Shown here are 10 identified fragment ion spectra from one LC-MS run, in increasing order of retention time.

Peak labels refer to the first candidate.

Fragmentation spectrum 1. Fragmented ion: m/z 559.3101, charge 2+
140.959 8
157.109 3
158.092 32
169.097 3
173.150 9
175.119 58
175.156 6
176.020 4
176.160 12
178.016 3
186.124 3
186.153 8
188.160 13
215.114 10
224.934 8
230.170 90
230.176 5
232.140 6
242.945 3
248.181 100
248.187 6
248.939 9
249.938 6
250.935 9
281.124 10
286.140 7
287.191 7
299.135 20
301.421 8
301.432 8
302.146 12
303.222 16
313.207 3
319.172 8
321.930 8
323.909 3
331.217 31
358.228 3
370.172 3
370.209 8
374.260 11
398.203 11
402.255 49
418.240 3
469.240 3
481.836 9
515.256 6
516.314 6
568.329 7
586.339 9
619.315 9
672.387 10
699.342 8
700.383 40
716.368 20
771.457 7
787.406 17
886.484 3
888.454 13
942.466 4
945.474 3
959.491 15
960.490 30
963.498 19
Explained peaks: {"230.17": "intact tag", "175.12": "y_1+", "402.26": "b_2+", "700.38": "b_5+", "158.09": "y_1-NH3+", "331.22": "b_1+", "716.37": "y_7+", "299.14": "internal PSN", "787.41": "y_8+", "303.22": "a_1+", "302.15": "y_3-NH3+", "398.20": "internal PSNV", "374.26": "a_2+", "672.39": "a_5+", "215.11": "y_2-NH3+", "281.12": "internal PSN-H2O", "586.34": "b_4+", "619.32": "y_6+", "699.34": "y_7-NH3+", "319.17": "y_3+", "568.33": "b_4-H2O+", "515.26": "y_5-NH3+", "232.14": "y_2+", "418.24": "y_4+", "370.17": "internal APSN", "886.48": "b_7+", "157.11": "y_1-H2O+", "169.10": "internal AP"}
First choice: [+229.1629]-TAPSNVSGR, 99%
Modifications: a TMT 6/10/11-plex tag on the N-terminus
Chemical formula: C43[13C]4H81N14[15N]O16
Calculated mass: 1116.6090 Da
Protein: Contactin-5 (Cntn5, P68500)
Residues: 774-782
Species: Mus musculus

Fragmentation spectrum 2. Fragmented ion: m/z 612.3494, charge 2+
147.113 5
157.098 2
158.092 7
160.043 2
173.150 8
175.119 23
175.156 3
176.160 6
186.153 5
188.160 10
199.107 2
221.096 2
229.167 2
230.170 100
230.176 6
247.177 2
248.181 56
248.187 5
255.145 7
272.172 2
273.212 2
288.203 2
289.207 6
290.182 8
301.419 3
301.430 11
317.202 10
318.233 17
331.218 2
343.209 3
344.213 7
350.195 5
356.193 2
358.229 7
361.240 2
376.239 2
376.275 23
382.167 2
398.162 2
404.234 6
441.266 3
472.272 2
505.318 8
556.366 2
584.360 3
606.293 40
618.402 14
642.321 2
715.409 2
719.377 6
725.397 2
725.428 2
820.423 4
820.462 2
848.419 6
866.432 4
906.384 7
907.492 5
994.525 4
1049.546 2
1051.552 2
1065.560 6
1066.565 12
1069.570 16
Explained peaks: {"230.17": "intact tag", "606.29": "b_4+", "376.28": "y_1+", "618.40": "y_3+", "317.20": "b_1+", "505.32": "y_2+", "848.42": "b_6+", "719.38": "b_5+", "404.23": "b_2+", "289.21": "a_1+", "907.49": "y_6+", "820.42": "a_6+", "376.24": "a_2+", "820.46": "y_5+"}
First choice: [+229.1629]-SSSDLEK[+229.1629], 98%
Modifications: a TMT 6/10/11-plex tag on the N-terminus and a TMT 6/10/11-plex tag on K7
Chemical formula: C46[13C]8H92N10[15N]2O19
Calculated mass: 1222.6811 Da

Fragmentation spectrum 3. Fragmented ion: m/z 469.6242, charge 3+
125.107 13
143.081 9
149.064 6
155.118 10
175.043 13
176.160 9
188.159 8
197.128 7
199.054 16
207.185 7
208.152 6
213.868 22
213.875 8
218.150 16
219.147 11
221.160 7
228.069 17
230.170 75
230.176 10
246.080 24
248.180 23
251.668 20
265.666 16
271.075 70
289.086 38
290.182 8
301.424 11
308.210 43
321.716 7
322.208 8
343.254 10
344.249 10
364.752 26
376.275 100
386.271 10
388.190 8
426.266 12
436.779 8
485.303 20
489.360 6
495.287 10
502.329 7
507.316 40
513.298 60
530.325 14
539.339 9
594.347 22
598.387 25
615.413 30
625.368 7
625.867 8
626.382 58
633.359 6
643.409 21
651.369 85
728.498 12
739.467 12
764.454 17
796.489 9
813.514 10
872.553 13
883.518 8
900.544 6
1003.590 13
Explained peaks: {"376.28": "y_1+", "651.37": "y_4+", "230.17": "intact tag", "513.30": "b_3-NH3+", "626.38": "b_4-NH3+", "507.32": "y_2+", "615.41": "a_4+", "594.35": "y_3+", "643.41": "b_4+", "764.45": "y_5+", "265.67": "b_3++", "530.33": "b_3+", "872.55": "a_7+", "426.27": "b_2-NH3+", "739.47": "b_5-NH3+", "813.51": "b_6+", "386.27": "b_1+", "796.49": "b_6-NH3+", "322.21": "b_4++", "883.52": "b_7-NH3+", "502.33": "a_3+", "633.36": "y_4-H2O+", "900.54": "b_7+"}
First choice: [+229.1629]-RGSLLGSMK[+229.1629], 99%
Modifications: a TMT 6/10/11-plex tag on the N-terminus and a TMT 6/10/11-plex tag on K9
Chemical formula: C55[13C]8H113N15[15N]2O16S
Calculated mass: 1405.8481 Da
Protein: Junctophilin-1 (Jph1, Q9ET80)
Residues: 214-222
Species: Mus musculus

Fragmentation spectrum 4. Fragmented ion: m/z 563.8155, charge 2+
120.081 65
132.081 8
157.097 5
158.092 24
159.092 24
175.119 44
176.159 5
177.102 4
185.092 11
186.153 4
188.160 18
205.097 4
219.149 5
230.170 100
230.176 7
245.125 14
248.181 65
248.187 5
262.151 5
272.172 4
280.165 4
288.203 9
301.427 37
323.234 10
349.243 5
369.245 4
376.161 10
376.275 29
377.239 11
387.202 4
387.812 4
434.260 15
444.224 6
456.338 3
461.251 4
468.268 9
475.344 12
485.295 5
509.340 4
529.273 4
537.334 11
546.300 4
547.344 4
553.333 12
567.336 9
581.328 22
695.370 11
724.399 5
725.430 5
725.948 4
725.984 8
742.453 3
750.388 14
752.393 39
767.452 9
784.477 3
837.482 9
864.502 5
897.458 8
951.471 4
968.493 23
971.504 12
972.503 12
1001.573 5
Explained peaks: {"230.17": "intact tag", "120.08": "F immonium", "175.12": "y_1+", "752.39": "b_5+", "158.09": "y_1-NH3+", "581.33": "b_3+", "434.26": "b_2+", "750.39": "y_7+", "245.13": "y_2-NH3+", "553.33": "a_3+", "377.24": "b_1+", "695.37": "b_4+", "376.16": "internal GFNG", "724.40": "a_5+", "262.15": "y_2+", "349.24": "a_1+", "529.27": "y_5-NH3+", "546.30": "y_5+"}
First choice: [+229.1629]-FGFNGLSR, 99%
Modifications: a TMT 6/10/11-plex tag on the N-terminus
Chemical formula: C49[13C]4H80N13[15N]O13
Calculated mass: 1125.6134 Da
Protein: DnaJ homolog subfamily B member 5 (Dnajb5, O89114)
Residues: 144-151
Species: Mus musculus

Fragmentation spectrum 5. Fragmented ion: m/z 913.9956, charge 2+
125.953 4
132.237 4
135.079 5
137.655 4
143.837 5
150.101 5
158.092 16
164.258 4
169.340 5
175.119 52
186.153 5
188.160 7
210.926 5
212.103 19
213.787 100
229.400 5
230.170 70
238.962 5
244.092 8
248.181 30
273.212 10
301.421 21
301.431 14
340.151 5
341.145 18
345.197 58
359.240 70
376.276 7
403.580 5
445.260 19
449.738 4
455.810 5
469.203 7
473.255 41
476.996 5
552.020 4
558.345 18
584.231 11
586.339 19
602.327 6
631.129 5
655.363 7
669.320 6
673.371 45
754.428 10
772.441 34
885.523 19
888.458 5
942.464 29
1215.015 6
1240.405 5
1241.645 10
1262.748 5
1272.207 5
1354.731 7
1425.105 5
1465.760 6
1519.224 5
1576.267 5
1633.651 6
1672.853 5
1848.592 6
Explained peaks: {"230.17": "intact tag", "359.24": "y_3+", "345.20": "b_1+", "175.12": "y_1+", "673.37": "b_4+", "473.26": "b_2+", "772.44": "b_5+", "942.46": "y_8+", "445.26": "a_2+", "586.34": "b_3+", "212.10": "internal PN", "885.52": "b_6+", "341.15": "internal PNE", "558.35": "a_3+", "158.09": "y_1-NH3+", "584.23": "internal PNEQD", "1241.65": "y_11+", "754.43": "b_5-H2O+", "244.09": "internal NE", "469.20": "internal PNEQ", "655.36": "b_4-H2O+", "1354.73": "y_12+", "602.33": "y_5+", "1465.76": "y_13-NH3+"}
First choice: [+229.1629]-DQISVLPNEQDLAR, 99%
Modifications: a TMT 6/10/11-plex tag on the N-terminus
Chemical formula: C75[13C]4H132N21[15N]O27
Calculated mass: 1825.9737 Da
Protein: C-Jun-amino-terminal kinase-interacting protein 4 (Spag9, Q58A65)
Residues: 946-959
Species: Mus musculus

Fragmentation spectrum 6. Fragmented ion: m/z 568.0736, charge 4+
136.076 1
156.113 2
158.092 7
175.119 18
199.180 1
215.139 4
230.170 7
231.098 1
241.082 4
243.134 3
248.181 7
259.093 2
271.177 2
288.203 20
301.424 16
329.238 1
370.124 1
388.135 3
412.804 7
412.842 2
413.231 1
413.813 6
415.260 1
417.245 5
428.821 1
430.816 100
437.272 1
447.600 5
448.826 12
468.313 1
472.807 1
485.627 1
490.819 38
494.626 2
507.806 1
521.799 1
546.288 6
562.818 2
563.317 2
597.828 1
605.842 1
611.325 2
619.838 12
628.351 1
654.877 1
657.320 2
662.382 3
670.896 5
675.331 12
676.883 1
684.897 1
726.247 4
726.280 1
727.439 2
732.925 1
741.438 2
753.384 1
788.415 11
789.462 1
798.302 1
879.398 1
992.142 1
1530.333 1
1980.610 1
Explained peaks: {"288.20": "y_2+", "175.12": "y_1+", "675.33": "y_5+", "619.84": "b_8-NH3++", "788.42": "y_6+", "158.09": "y_1-NH3+", "230.17": "intact tag", "546.29": "y_4+", "417.25": "y_3+", "388.14": "internal EEE", "657.32": "y_5-H2O+", "271.18": "y_2-NH3+", "563.32": "b_7-NH3++ isotope", "562.82": "b_7-NH3++", "494.63": "b_10+++", "741.44": "b_10++", "732.93": "b_10-NH3++", "789.46": "b_11-NH3++", "370.12": "internal EEE-H2O", "628.35": "b_8++", "684.90": "b_9++", "468.31": "b_2-NH3+", "329.24": "b_1+"}
First choice: [+229.1629]-VRELERENLLLEEELR, 99%
Modifications: a TMT 6/10/11-plex tag on the N-terminus
Chemical formula: C95[13C]4H170N27[15N]O32
Calculated mass: 2268.2640 Da
Protein: Synemin (Synm, Q70IV5)
Residues: 29-44
Species: Mus musculus

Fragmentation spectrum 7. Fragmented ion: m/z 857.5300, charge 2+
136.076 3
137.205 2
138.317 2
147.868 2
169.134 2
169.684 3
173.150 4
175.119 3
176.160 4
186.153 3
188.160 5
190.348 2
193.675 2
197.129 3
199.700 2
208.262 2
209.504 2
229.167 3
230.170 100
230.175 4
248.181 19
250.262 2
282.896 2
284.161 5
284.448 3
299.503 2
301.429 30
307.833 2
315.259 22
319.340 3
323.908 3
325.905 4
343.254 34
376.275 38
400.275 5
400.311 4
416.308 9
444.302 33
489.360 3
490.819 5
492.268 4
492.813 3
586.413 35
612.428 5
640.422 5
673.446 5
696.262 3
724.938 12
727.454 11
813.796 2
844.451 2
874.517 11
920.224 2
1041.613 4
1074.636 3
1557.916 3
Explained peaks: {"230.17": "intact tag", "376.28": "y_1+", "586.41": "y_3+", "343.25": "b_1+", "444.30": "b_2+", "315.26": "a_1+", "874.52": "y_6+", "727.45": "b_5+", "416.31": "a_2+", "640.42": "b_4+", "612.43": "a_4+", "673.45": "y_4+", "284.16": "internal PVS", "1041.61": "b_8+", "1074.64": "y_8+", "489.36": "y_2+", "197.13": "internal PV", "169.13": "internal PV-CO"}
First choice: [+229.1629]-LTPVSLSNSPIK[+229.1629], 99%
Modifications: a TMT 6/10/11-plex tag on the N-terminus and a TMT 6/10/11-plex tag on K12
Chemical formula: C72[13C]8H138N16[15N]2O22
Calculated mass: 1713.0442 Da
Protein: Transcriptional regulator ATRX (Atrx, Q61687)
Residues: 582-593
Species: Mus musculus

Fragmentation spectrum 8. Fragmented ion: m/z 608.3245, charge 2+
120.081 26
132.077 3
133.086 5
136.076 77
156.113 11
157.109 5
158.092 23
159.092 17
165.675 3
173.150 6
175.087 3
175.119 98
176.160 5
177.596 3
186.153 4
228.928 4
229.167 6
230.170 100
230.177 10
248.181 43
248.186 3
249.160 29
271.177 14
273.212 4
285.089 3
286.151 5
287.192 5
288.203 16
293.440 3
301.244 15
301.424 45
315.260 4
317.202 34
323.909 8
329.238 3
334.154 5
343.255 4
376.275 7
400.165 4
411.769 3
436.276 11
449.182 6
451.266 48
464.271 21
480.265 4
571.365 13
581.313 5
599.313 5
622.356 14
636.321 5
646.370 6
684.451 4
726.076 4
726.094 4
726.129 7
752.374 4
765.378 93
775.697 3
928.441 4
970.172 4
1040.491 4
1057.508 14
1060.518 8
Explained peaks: {"230.17": "intact tag", "175.12": "y_1+", "765.38": "b_4+", "136.08": "Y immonium", "451.27": "y_3+", "317.20": "b_1+", "120.08": "F immonium", "158.09": "y_1-NH3+", "464.27": "b_2+", "159.09": "W immonium", "288.20": "y_2+", "271.18": "y_2-NH3+", "622.36": "a_3+", "436.28": "a_2+", "449.18": "internal FWD", "599.31": "p-H2O++", "334.15": "internal FW", "157.11": "y_1-H2O+", "752.37": "y_5+", "928.44": "b_5+"}
First choice: [+229.1629]-SFWDYIR, 90%
Modifications: a TMT 6/10/11-plex tag on the N-terminus
Chemical formula: C56[13C]4H83N12[15N]O14
Calculated mass: 1214.6287 Da
Protein: RUN domain-containing protein 3B (Rundc3b, Q6PDC0)
Residues: 93-99
Species: Mus musculus

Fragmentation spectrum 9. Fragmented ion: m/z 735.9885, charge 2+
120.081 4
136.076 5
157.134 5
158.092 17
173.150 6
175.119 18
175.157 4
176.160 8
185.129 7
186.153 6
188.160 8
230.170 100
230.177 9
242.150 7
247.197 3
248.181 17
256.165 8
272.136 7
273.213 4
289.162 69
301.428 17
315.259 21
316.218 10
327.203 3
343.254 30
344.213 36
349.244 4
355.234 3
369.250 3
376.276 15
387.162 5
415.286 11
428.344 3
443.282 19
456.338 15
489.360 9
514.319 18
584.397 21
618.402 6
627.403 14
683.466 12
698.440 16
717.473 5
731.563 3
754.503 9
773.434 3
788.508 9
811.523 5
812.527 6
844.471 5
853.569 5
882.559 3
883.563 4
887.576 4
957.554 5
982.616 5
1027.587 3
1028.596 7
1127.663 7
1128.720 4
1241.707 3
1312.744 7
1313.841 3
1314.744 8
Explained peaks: {"230.17": "intact tag", "343.25": "b_1+", "584.40": "b_3+", "315.26": "a_1+", "376.28": "y_1+", "456.34": "b_2+", "683.47": "b_4+", "754.50": "b_5+", "489.36": "y_2+", "788.51": "y_5+", "618.40": "y_3+", "982.62": "b_7+", "717.47": "y_4+", "853.57": "b_6+", "887.58": "y_6+", "1128.72": "y_8+", "428.34": "a_2+"}
First choice: [+229.1629]-IIQVAVELK[+229.1629], 99%
Modifications: a TMT 6/10/11-plex tag on the N-terminus and a TMT 6/10/11-plex tag on K9
Chemical formula: C63[13C]8H125N13[15N]2O17
Calculated mass: 1469.9587 Da
Protein: Breast cancer anti-estrogen resistance protein 3 homolog (Bcar3, Q9QZK2)
Residues: 625-633
Species: Mus musculus
Likely also present: [+229.1629]-NVALALAALDGGR [z=2] - y_1+ 175.12, y_3+ 289.16, b_2+ 443.28, b_3+ 514.32, b_4+ 627.40, b_5+ 698.44, b_6+ 811.52, b_7+ 882.56, y_11+ 1027.59

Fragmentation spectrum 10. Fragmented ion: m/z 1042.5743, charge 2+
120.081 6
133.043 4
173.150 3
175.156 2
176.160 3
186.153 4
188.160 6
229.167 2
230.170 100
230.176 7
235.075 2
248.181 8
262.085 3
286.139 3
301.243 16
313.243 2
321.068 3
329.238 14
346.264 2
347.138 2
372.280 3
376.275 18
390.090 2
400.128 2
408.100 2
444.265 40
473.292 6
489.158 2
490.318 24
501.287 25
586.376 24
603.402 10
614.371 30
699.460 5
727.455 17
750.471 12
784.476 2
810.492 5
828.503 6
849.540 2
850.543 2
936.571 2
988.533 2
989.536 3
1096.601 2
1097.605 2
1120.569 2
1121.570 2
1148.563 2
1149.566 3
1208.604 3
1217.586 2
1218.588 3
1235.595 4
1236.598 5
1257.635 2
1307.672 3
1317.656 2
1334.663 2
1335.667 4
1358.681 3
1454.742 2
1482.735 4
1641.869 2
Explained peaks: {"230.17": "intact tag", "444.27": "b_2+", "614.37": "b_4+", "501.29": "b_3+", "490.32": "y_2+", "586.38": "y_3-NH3+", "376.28": "y_1+", "727.46": "b_5+", "301.24": "a_1+", "329.24": "b_1+", "750.47": "y_4+", "603.40": "y_3+", "120.08": "F immonium", "473.29": "a_3+", "828.50": "b_6+", "1236.60": "b_9+ isotope", "699.46": "a_5+", "810.49": "b_6-H2O+", "1235.60": "b_9+", "133.04": "C(cam) immonium", "1335.67": "b_10+ isotope", "286.14": "internal DGL", "989.54": "b_7+ isotope", "321.07": "internal C[+57.0215]C[+57.0215]", "262.09": "internal TC[+57.0215]", "850.54": "y_5+ isotope", "849.54": "y_5+", "988.53": "b_7+", "1334.66": "b_10+", "936.57": "y_6+", "1148.56": "b_8+", "1097.61": "y_7+ isotope", "1121.57": "a_8+ isotope", "390.09": "internal C[+57.0215]C[+57.0215]S-H2O", "1217.59": "b_9-H2O+", "347.14": "internal C[+57.0215]SV", "408.10": "internal C[+57.0215]C[+57.0215]S", "1120.57": "a_8+", "1096.60": "y_7+"}
First choice: [+229.1629]-VDGLLTC[+57.0215]C[+57.0215]SVFINK[+229.1629], 99%
Modifications: a TMT 6/10/11-plex tag on the N-terminus, carbamidomethylation on C7, carbamidomethylation on C8 and a TMT 6/10/11-plex tag on K14
Chemical formula: C86[13C]8H156N20[15N]2O26S2
Calculated mass: 2083.1212 Da
Protein: N(G),N(G)-dimethylarginine dimethylaminohydrolase 1 (Ddah1, Q9CWS0)
Residues: 268-281
Species: Mus musculus

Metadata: Species of origin: Mus musculus. The sample: run type: fraction series; material: hippocampus; time: 12 months of age; extract: RIPA-insoluble fraction (8 M urea, 2% SDS); tmt mix: wild type and N40K transgenic; fraction: 29. The proteins had been digested by trypsin. The instrument in this experiment was Q Exactive HF; ions were fragmented by HCD.